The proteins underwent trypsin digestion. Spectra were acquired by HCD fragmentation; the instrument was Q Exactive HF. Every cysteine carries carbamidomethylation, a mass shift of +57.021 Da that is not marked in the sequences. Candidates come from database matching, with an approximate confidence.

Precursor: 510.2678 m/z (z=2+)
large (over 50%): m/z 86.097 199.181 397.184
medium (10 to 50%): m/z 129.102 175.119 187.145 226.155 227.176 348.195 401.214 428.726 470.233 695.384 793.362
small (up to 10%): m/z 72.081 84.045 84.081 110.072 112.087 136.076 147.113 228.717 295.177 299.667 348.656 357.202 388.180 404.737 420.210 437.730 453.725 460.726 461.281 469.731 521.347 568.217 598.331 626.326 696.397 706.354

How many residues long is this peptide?
8 residues long.

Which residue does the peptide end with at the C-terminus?
That is arginine (R).

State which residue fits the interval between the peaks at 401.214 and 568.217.
Subtraction gives 167.003, which matches the residue mass of serine (S) with phosphorylation (166.998).

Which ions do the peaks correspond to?
E-H2O immonium (84.05) | K-NH3 immonium (84.08) | L/I immonium (86.10) | R-NH3 immonium (112.09) | y_1 (175.12) | a_2 (199.18) | internal PK (226.16) | b_2 (227.18) | y_5-H3PO4++ (299.67) | y_6-H3PO4++ (348.20) | y_5++ (348.66) | y_6-H2O++ (388.18) | y_6++ (397.18) | y_3 (401.21) | y_7-H3PO4++ (404.74) | y_7++ (453.73) | precursor-H3PO4++ (461.28) | y_4-H3PO4 (470.23) | b_5-H3PO4 (521.35) | y_4 (568.22) | y_5-H3PO4 (598.33) | y_6-H3PO4 (695.38) | y_6 (793.36)

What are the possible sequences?
LLPKS[Phospho]PER
Confidence: secure, 99%

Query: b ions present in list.
b2.

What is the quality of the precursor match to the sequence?
By calculation the m/z is 510.2679, which means an error of -0.2 ppm.

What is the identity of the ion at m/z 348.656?
The annotation at m/z 348.656 is y_5++, which stands for the last 5 residues (KSPER), charge 2+.